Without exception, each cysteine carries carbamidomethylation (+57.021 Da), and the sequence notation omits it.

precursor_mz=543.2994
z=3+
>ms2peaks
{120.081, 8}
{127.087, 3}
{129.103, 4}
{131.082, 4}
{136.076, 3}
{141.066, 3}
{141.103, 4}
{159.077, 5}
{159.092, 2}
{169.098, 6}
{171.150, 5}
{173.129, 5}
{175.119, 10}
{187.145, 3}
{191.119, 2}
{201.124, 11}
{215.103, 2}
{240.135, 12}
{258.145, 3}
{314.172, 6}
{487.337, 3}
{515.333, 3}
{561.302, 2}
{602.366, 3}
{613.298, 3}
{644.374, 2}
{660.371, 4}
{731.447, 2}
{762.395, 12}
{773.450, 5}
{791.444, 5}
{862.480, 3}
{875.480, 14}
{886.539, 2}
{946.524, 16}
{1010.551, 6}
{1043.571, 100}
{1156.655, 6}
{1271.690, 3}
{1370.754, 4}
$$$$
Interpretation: GTVVDIPALCDALKR (0.99)
Modified residues: only the fixed ones | Calculated monoisotopic mass: 1626.8763 Da | Precursor mass error: +0.0 ppm | Intensity explained: 78% | Cleavages seen: 11 of 14 | Precursor neutral mass: 1626.876 Da
Peak annotations: y1 175.119; y4 487.337; y5 602.366; y6 762.395; y7 875.480; y8 946.524; y9 1043.571; y10 1156.655; y11 1271.690; y12 1370.754; b2 159.077; b3 258.145; b2-H2O 141.066; b3-H2O 240.135; a2 131.082; internal PA-CO 141.103; internal PA 169.098; internal TV-CO 173.129; internal TV 201.124; internal VD 215.103; internal VVD 314.172

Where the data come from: The analysed material came from Enterobacter cloacae. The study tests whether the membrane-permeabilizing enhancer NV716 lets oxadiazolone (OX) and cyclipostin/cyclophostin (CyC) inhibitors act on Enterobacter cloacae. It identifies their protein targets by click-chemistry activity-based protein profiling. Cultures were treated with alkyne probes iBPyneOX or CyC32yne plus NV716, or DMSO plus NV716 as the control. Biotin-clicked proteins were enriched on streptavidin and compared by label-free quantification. Recorded for this sample: strain: ATCC 23355; material: cell lysate; extract: streptavidin enrichment of click-labelled proteins. Digested with trypsin. The measurements were made on Q Exactive Plus. The software merged each recognised isotope cluster into one peak at charge 1.